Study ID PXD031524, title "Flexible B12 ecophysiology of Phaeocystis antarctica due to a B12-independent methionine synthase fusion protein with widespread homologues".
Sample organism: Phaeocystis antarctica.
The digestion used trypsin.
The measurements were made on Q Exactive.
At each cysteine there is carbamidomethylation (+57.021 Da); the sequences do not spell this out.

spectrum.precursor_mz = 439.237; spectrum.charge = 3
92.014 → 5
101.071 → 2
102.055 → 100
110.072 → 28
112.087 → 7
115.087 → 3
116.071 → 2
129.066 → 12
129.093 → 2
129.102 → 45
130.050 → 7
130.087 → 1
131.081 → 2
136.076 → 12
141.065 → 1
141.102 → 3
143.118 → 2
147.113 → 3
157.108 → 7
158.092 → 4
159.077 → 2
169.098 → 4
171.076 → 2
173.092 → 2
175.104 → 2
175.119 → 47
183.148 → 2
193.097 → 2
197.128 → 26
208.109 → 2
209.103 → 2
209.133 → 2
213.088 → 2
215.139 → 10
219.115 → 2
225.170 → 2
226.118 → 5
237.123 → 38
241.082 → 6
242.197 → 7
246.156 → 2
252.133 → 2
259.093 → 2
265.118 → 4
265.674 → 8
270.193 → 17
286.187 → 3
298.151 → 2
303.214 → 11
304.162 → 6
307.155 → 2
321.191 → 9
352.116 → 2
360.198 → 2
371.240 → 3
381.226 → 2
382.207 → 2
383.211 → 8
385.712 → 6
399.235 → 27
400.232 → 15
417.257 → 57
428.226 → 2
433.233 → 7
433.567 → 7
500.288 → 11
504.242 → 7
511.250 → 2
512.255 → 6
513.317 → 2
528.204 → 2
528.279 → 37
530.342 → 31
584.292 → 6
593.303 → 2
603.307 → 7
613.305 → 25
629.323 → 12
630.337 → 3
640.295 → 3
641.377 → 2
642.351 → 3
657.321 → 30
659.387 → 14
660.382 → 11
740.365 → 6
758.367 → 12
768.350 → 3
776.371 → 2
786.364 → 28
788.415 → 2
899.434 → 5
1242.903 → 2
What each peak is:
m/z 102.055: immonium E
m/z 112.087: immonium R-NH3
m/z 157.108: y1-H2O
m/z 158.092: y1-NH3
m/z 175.119: y1
m/z 209.133: y3 2+
m/z 241.082: int EE-H2O
m/z 242.197: a2
m/z 259.093: int EE
m/z 265.674: y4 2+
m/z 270.193: b2
m/z 286.187: y2-NH3
m/z 303.214: y2
m/z 321.191: y5-H2O 2+
m/z 371.240: a3
m/z 381.226: b3-H2O
m/z 382.207: b3-NH3
m/z 385.712: y6-H2O 2+
m/z 399.235: b3
m/z 400.232: y3-NH3
m/z 417.257: y3
m/z 433.233: precursor-H2O 3+
m/z 433.567: precursor-NH3 3+
m/z 511.250: b4-NH3
m/z 513.317: y4-NH3
m/z 528.279: b4
m/z 530.342: y4
m/z 629.323: a5
m/z 640.295: b5-NH3
m/z 641.377: y5-H2O
m/z 657.321: b5
m/z 659.387: y5
m/z 758.367: a6
m/z 768.350: b6-H2O
m/z 786.364: b6
Assignment: RIEEEEINKR
Certainty: confident, 99%
PTMs: none
Calculated monoisotopic mass: 1314.6892 Da
From protein: Vesicle-fusing ATPase (PANT1444_LOCUS16954, A0A7S0F3T3)
Observed mass: 1314.689 Da
Order not fixed by the main ion series: R1-I2